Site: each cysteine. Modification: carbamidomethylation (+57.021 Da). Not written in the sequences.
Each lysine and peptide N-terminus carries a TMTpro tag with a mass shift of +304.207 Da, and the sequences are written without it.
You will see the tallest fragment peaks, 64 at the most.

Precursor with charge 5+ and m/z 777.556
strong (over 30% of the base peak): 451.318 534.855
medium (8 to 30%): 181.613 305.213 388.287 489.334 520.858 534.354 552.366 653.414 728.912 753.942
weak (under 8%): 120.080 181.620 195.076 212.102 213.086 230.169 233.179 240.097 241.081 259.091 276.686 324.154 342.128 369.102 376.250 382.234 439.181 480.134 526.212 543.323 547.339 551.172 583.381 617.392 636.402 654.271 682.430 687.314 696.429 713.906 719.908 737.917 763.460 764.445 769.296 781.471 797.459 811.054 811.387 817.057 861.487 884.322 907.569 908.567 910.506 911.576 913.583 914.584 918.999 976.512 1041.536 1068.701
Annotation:
451.318	y1 +K
552.366	y2 +T
276.686	y2²⁺
653.414	y3 +T
781.471	y4 +Q
910.506	y5 +E
376.250	b1 +A
489.334	b2 +L
636.402	b3 +F
1068.701	b4 +K
534.855	b4²⁺
583.381	b5²⁺ +P
696.429	b7²⁺ +PE
753.942	b8²⁺ +D
797.459	b9²⁺ +S
861.487	b10²⁺ +Q
918.999	b11²⁺ +D
976.512	b12²⁺ +D
534.354	y2-H2O
763.460	y4-H2O
764.445	y4-NH3
382.234	y4-H2O²⁺
241.081	internal EE-H2O
259.091	internal EE
324.154	internal PPE
342.128	internal PED
439.181	internal PPED
526.212	internal PPEDS
654.271	internal PPEDSQ
120.080	F immonium
305.213	whole tag
ID: ALFKPPEDSQDDES[+79.9663]DS[+79.9663]DAEEEQTTK
Confidence: 99%
Runners-up: none close
PTMs: phosphorylation on S14 and phosphorylation on S16; Elemental formula: C139[13C]21H252N32[15N]6O68P2; Calculated monoisotopic mass: 3882.7431 Da; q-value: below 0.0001; Source protein: THO complex subunit 5 (THOC5, Q13769); Species: Homo sapiens; Neutral mass: 3882.744 Da; Residues whose order the peaks leave open: P6-E7, E13-E20

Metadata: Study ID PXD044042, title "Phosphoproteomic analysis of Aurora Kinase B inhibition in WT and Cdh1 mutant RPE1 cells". The sample originates from Homo sapiens. Urea lysis, reduction/alkylation, LysC/trypsin digestion, TMT16 labelling, pooling, Fe-NTA phosphopeptide enrichment, StageTip desalting; hrMS2 on Orbitrap Eclipse (flow-through fractionated by basic reverse phase for RTS-SPS-MS3). The sample: strain: RPE1; material: cells; tmt mix: wild type and Cdh1 mutant, barasertib and untreated. enzyme=trypsin. Acquired on Orbitrap Eclipse with HCD.